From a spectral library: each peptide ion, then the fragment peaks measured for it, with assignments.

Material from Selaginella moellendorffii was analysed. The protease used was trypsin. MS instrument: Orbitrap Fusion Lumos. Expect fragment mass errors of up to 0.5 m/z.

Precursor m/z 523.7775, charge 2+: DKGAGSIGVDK
200.17	3	?
209.07	5	?
226.16	13	b2-H2O
227.17	2	?
244.18	5	?
245.13	1	?
262.22	3	y2
283.24	1	?
285.27	2	?
299.30	2	?
301.24	2	?
344.36	1	?
354.30	1	?
355.42	1	?
372.36	4	b4
418.36	6	y4
419.43	2	y4 iso1
457.61	4	?
466.57	49	y10++
467.44	3	?
471.74	11	?
472.39	4	?
484.63	3	?
489.43	12	?
493.48	2	?
497.64	2	?
498.32	2	?
499.59	2	?
503.77	1	?
505.03	2	?
506.26	10	?
507.06	5	?
508.20	1	?
509.33	2	?
511.63	3	?
512.49	4	?
513.85	4	?
515.12	61	p-H2O++
516.06	9	?
517.32	2	?
531.47	2	y5
548.86	1	?
599.65	4	?
611.62	1	?
618.47	4	y6
619.50	1	y6 iso1
626.12	2	?
629.47	3	b7
630.92	1	?
635.15	22	?
636.14	5	?
640.32	2	?
662.61	1	?
675.56	29	y7
676.51	9	y7 iso1
684.71	52	?
685.64	15	?
686.62	3	?
740.28	3	?
741.22	1	?
746.57	12	y8
747.56	6	y8 iso1
767.57	2	?
768.68	2	?
785.61	8	?
786.56	4	?
803.63	100	y9
804.63	42	y9 iso1
900.66	12	b10
901.73	5	b10 iso1
918.73	2	?
Confidence: 0.99

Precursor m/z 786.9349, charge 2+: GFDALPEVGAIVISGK
320.26	2	b3
387.39	1	?
388.34	2	?
391.25	4	b4
415.27	2	?
458.48	2	?
459.38	3	?
476.39	6	a5
486.47	3	?
503.56	2	?
504.39	20	b5
505.31	3	b5 iso1
535.73	2	?
543.34	1	?
591.97	1	?
602.56	1	?
616.60	2	?
644.58	2	?
645.64	1	?
687.62	2	?
695.57	1	?
696.60	1	?
701.75	3	?
704.69	1	?
705.87	2	?
715.72	2	?
730.57	1	?
740.77	3	?
742.35	1	?
744.68	7	y8
745.63	2	y8 iso1
746.73	1	?
750.82	2	?
755.65	2	?
758.53	1	?
760.43	2	?
761.81	1	?
762.78	1	?
763.78	1	?
764.81	1	?
766.72	2	?
768.34	2	?
768.99	2	?
769.68	4	?
771.73	3	?
772.62	1	?
774.55	2	?
775.51	3	?
776.52	2	?
777.82	4	?
811.97	2	?
817.95	1	?
829.63	4	b8
830.63	1	b8 iso1
843.82	2	?
844.76	1	?
866.33	3	?
879.36	6	?
880.10	1	?
885.69	2	?
886.66	2	?
887.89	2	?
889.90	1	?
899.45	1	?
903.91	1	?
915.02	1	?
918.26	1	?
929.63	4	a10
930.75	2	?
936.44	1	?
937.35	1	?
938.59	2	?
939.36	1	?
951.52	1	?
958.74	2	?
971.94	1	?
972.79	2	y10
973.73	1	y10 iso1
977.31	1	?
980.38	2	?
981.54	1	?
994.83	2	?
1010.87	1	?
1030.92	2	?
1041.97	3	?
1042.86	3	?
1063.48	2	?
1069.28	1	?
1069.88	100	y11
1070.81	37	?
1071.75	3	?
1084.80	1	?
1085.84	1	?
1169.84	2	b12
1183.05	4	y12
1220.98	2	?
1282.98	4	b13
1284.02	1	b13 iso1
1383.97	10	?
1384.99	5	?
Confidence: 0.99